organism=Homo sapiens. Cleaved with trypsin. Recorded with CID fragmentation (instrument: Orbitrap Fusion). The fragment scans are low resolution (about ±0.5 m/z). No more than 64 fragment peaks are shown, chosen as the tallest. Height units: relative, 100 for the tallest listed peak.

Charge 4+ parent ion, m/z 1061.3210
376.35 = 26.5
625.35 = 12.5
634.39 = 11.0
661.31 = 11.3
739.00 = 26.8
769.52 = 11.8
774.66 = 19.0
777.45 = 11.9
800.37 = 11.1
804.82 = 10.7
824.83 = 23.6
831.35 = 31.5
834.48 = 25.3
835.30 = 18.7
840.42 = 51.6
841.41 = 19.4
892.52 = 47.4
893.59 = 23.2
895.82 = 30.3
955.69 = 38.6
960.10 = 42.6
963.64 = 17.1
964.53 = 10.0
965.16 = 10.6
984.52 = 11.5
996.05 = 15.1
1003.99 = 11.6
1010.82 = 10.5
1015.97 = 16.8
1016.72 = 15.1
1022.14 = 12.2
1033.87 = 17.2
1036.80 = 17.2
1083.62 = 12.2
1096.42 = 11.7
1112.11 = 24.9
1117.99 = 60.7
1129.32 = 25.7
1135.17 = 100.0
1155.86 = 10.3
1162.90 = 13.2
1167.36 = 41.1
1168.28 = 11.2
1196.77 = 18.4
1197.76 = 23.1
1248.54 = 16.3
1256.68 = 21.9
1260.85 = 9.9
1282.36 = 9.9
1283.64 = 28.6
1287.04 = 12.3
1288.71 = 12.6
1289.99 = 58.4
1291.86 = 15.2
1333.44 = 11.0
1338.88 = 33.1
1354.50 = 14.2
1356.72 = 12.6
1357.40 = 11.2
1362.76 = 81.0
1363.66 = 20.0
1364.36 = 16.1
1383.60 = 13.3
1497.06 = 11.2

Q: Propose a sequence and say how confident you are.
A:
1. [+229.1629]-LASYLDK[+229.1629]VQALEEANNDLENK[+229.1629]IQDWYDK[+229.1629]: secure, 99%

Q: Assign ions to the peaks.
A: 376.35 -> y1 | 625.35 -> b7^2 | 739.00 -> b9^2 | 774.66 -> b10^2 | 777.45 -> b5 | 831.35 -> b11^2 | 834.48 -> y9^2 | 840.42 -> y4 | 841.41 -> y4 M+1 | 892.52 -> b6 | 893.59 -> b6 M+1 | 895.82 -> b12^2 | 955.69 -> y5 or y11^2 | 960.10 -> b13^2 | 996.05 -> b14^2 | 1083.62 -> y6 | 1117.99 -> y22^3 | 1135.17 -> b24^3 | 1162.90 -> y15^2 | 1167.36 -> b17^2 | 1196.77 -> y7 | 1289.99 -> b27^3 | 1291.86 -> y17^2 | 1383.60 -> y19^2

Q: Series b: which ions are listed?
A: b5, b6, b7, b9, b10, b11, b12, b13, b14, b17, b24 and b27.